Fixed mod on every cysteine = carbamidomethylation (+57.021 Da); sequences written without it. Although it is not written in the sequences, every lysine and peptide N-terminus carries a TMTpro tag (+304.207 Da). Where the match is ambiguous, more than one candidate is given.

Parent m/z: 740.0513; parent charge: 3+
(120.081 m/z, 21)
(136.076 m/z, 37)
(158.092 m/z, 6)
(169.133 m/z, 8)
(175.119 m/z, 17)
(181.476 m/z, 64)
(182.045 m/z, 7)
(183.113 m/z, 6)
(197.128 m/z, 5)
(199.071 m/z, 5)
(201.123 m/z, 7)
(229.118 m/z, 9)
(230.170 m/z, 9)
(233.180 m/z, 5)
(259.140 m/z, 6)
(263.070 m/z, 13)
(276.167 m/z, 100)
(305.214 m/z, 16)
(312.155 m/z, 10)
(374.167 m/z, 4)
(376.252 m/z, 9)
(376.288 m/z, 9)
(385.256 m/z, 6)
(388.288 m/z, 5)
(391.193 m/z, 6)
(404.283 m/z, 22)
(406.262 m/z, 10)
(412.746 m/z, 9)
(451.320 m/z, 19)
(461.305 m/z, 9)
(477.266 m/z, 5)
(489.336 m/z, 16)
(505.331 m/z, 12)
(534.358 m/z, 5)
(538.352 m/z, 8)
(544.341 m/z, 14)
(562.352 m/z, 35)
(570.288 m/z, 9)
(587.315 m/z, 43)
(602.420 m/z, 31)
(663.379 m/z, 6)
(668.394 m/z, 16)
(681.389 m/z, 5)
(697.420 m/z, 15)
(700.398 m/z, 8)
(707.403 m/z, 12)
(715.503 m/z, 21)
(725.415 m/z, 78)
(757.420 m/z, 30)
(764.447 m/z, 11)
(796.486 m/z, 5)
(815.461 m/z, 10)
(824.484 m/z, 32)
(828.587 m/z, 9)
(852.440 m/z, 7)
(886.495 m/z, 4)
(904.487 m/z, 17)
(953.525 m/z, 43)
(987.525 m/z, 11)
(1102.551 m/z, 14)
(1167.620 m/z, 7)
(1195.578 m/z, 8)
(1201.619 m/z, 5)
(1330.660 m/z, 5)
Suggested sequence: VGTYVEVDM[+15.9949]FGLPVDTR (very high)
Mods: oxidation on M9; Molecular formula: C93[13C]7H157N21[15N]2O31S; Precursor mass error: +0.4 ppm; Intensity explained: 68%; Cleavages seen: 14 of 16; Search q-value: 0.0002
Interpreted peaks: y1 (175.119), y2 (276.167), y3 (391.193), y5 (587.315), y6 (700.398), y7 (757.420), y8 (904.487), b1 (404.283), b2 (461.305), b3 (562.352), b4 (725.415), b5 (824.484), b6 (953.525), b8 (1167.620), y1-NH3 (158.092), y2-NH3 (259.140), y3-NH3 (374.167), y5-NH3 (570.288), y9-CH4SO (987.525), y10-CH4SO (1102.551), y11-CH4SO (1201.619), y12-CH4SO (1330.660), b3-H2O (544.341), b4-H2O (707.403), a1 (376.288), a3 (534.358), a4 (697.420), a5 (796.486), internal PV-CO (169.133), internal PV (197.128), internal VE-CO (201.123), internal VE (229.118), internal DM[+15.9949] (263.070), internal PVD (312.155), immonium F (120.081), immonium Y (136.076), intact tag (305.214)

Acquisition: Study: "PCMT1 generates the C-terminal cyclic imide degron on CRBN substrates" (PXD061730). Species listed for the study: Homo sapiens and Mus musculus. Conditions of this sample: run type: fraction series; material: hippocampus; tmt channels: wild type and Crbn knockout mice (4 each); fraction: 10. Digest: trypsin. Instrument = Orbitrap Eclipse; fragmentation = HCD.